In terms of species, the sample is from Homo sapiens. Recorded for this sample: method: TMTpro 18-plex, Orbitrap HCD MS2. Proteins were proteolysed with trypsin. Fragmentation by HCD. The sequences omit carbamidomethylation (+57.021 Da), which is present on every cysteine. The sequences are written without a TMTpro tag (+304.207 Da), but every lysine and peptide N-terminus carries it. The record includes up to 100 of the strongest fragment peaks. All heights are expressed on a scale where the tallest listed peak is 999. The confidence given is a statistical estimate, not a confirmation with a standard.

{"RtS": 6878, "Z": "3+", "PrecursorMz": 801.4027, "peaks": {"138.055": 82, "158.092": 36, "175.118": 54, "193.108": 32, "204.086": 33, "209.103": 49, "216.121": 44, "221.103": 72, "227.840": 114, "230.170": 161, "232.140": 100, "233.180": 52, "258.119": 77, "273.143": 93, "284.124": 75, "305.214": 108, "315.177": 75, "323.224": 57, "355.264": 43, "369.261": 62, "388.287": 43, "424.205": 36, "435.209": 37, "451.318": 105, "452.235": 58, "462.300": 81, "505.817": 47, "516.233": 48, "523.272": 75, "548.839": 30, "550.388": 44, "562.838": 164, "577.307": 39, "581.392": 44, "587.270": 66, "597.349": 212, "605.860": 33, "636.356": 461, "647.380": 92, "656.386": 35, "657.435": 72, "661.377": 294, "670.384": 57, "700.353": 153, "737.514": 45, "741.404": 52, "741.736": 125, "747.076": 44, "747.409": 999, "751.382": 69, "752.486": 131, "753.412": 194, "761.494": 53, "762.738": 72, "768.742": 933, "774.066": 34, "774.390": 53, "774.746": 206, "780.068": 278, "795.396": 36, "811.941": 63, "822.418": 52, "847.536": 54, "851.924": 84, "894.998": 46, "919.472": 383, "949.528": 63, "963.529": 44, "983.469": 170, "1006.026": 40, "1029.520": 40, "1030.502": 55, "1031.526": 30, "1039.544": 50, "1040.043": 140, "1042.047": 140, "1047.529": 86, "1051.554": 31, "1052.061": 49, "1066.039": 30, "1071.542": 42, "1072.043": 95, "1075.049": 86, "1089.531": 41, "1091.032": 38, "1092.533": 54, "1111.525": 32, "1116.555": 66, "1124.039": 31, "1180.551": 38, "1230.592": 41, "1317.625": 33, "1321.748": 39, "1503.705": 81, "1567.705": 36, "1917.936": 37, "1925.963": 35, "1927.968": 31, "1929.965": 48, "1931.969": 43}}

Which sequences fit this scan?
{"KWSNS(ph)QPADLAHM(ox)GR": 0.99}

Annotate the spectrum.
768.742  precursor-H3PO4+++
636.356  y6-CH4SO
919.472  y9-CH4SO
661.377  b6-H3PO4++
780.068  precursor-CH4SO+++
597.349  b5-H3PO4++
983.469  y9
562.838  b4++
700.353  y6
305.214  cleaved tag
232.140  y2
1047.529  y10-CH4SO
851.924  b9++
462.300  b2++
523.272  y5-CH4SO
284.124  internal-PAD
315.177  y3-CH4SO
751.382  y7-CH4SO
587.270  y5
369.261  b1++
452.235  y4-CH4SO
175.118  y1
822.418  y8-CH4SO
516.233  y4
505.817  b3++
894.998  b11-H3PO4++
737.514  b1
963.529  b12-H3PO4++
1321.748  b6-H3PO4
1180.551  y11-H3PO4
158.092  y1-NH3
795.396  precursor-H2O+++
1567.705  y14-H3PO4
1111.525  y10

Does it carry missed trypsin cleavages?
Missed cleavage count: 1; located after K1.

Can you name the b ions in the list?
b1, b2, b3, b4 and b9.

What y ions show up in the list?
y1, y2, y4, y5, y6, y9 and y10.

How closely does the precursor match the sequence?
Using the theoretical m/z of 801.4026, one obtains an error of +0.1 ppm.